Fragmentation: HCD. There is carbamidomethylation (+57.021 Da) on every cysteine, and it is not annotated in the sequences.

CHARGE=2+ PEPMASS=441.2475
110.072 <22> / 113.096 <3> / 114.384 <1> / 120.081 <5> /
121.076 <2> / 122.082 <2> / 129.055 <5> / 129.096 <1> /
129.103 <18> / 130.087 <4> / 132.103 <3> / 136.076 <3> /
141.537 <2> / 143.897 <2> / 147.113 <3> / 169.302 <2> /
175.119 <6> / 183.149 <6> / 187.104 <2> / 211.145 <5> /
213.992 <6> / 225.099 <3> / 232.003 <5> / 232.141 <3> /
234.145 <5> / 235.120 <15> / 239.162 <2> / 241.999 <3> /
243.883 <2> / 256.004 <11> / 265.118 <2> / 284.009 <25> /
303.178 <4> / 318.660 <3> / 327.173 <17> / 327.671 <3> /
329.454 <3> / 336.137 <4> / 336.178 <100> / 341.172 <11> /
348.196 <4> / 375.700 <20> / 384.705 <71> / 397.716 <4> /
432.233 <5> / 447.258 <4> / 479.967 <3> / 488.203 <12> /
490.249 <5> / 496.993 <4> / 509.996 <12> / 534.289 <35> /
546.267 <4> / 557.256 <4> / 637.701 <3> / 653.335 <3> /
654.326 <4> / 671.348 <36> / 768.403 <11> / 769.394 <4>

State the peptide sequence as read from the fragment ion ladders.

Precursor neutral mass is 880.480 Da (m/z 441.2475, charge state 2+).

y ions: C-terminus first, starting mass water plus a proton (19.018):
y1 147.113: +128.095 = K
y2 234.145: +87.032 = S
y4 447.258: +213.113 = a gap consistent with G + R, or N + V
y5 534.289: +87.031 = S
y6 671.348: +137.059 = H
y7 768.403: +97.055 = P
From the end of the y ladder to the whole peptide (MH+): 113.08 = L/I

From these steps alone: LPHS[213.113 Da]SK. Any L could be I.

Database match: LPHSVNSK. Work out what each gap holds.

213.113 = VN (calculated 213.111)
The whole peptide comes to 880.477 Da, against 880.480 measured.

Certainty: 0.99
Ion assignments:
m/z 147.11: y1
m/z 234.15: y2
m/z 447.26: y4
m/z 534.29: y5
m/z 671.35: y6
m/z 336.18: y6^2+
m/z 768.40: y7
m/z 384.71: y7^2+
m/z 211.15: b2
m/z 129.10: y1-H2O
m/z 130.09: y1-NH3
m/z 653.34: y6-H2O
m/z 654.33: y6-NH3
m/z 327.17: y6-H2O^2+
m/z 375.70: y7-H2O^2+
m/z 183.15: a2
m/z 225.10: HS internal
m/z 235.12: PH internal
m/z 110.07: imm. H